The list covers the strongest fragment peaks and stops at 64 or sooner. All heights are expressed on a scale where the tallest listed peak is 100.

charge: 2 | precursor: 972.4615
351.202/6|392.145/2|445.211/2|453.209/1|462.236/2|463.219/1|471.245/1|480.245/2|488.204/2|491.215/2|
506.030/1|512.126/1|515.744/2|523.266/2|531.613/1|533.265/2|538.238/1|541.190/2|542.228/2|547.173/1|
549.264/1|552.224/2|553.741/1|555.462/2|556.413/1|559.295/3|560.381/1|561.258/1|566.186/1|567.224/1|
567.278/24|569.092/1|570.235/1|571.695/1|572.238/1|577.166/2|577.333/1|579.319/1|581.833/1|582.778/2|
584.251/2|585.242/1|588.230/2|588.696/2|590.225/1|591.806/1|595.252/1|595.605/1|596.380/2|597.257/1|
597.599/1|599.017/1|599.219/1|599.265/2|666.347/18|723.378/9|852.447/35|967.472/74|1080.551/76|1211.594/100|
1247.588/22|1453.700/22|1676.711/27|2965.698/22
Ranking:
* FDEVNQMIDSVVSEFGK | very strong
Elemental formula: C85H130N20O30S
Calculated monoisotopic mass: 1942.8982 Da
Precursor error: +5.2 ppm
Bond coverage: 10 of 16
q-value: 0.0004
Precursor neutral mass: 1942.908 Da
Order taken from the database: F1-E3, N5-Q6, S10-V11, F15-K17
Annotation:
351.202/6 (y3)|392.145/2 (b3)|445.211/2 (?)|453.209/1 (?)|462.236/2 (y4-H2O)|463.219/1 (y4-NH3)|471.245/1 (?)|480.245/2 (y4)|488.204/2 (?)|491.215/2 (b4)|
506.030/1 (?)|512.126/1 (?)|515.744/2 (?)|523.266/2 (?)|531.613/1 (?)|533.265/2 (?)|538.238/1 (?)|541.190/2 (?)|542.228/2 (?)|547.173/1 (?)|
549.264/1 (y5-H2O)|552.224/2 (?)|553.741/1 (?)|555.462/2 (?)|556.413/1 (?)|559.295/3 (?)|560.381/1 (?)|561.258/1 (?)|566.186/1 (?)|567.224/1 (?)|
567.278/24 (y5)|569.092/1 (?)|570.235/1 (?)|571.695/1 (?)|572.238/1 (?)|577.166/2 (?)|577.333/1 (?)|579.319/1 (?)|581.833/1 (?)|582.778/2 (?)|
584.251/2 (?)|585.242/1 (?)|588.230/2 (b5-NH3)|588.696/2 (?)|590.225/1 (?)|591.806/1 (?)|595.252/1 (?)|595.605/1 (?)|596.380/2 (?)|597.257/1 (?)|
597.599/1 (?)|599.017/1 (?)|599.219/1 (?)|599.265/2 (?)|666.347/18 (y6)|723.378/9 (?)|852.447/35 (y8)|967.472/74 (y9)|1080.551/76 (y10)|1211.594/100 (y11)|
1247.588/22 (?)|1453.700/22 (y13)|1676.711/27 (?)|2965.698/22 (?)

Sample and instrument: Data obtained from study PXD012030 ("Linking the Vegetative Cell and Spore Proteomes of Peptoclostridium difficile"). The sample analysed here came from Clostridioides difficile 630. The study compares the proteomes of Peptoclostridium difficile vegetative cells and spores. 15N-labelled vegetative cells are mixed with unlabelled spores for relative quantification of proteins shared or specific to each cell form. Bead-beating lysis, reduction/alkylation, Lys-C/trypsin digestion, C18 desalting, ZIC-HILIC fractionation into 10 fractions; nanoLC C18 (120 min gradient) on Apex Ultra 7 T FT-ICR, data-dependent MS/MS; 15N metabolic labelling of vegetative cells. Experimental condition: strain: 630; method: 15N metabolic labelling; ZIC-HILIC fractionation; nanoLC FT-ICR MS/MS. Protein digestion was performed with trypsin.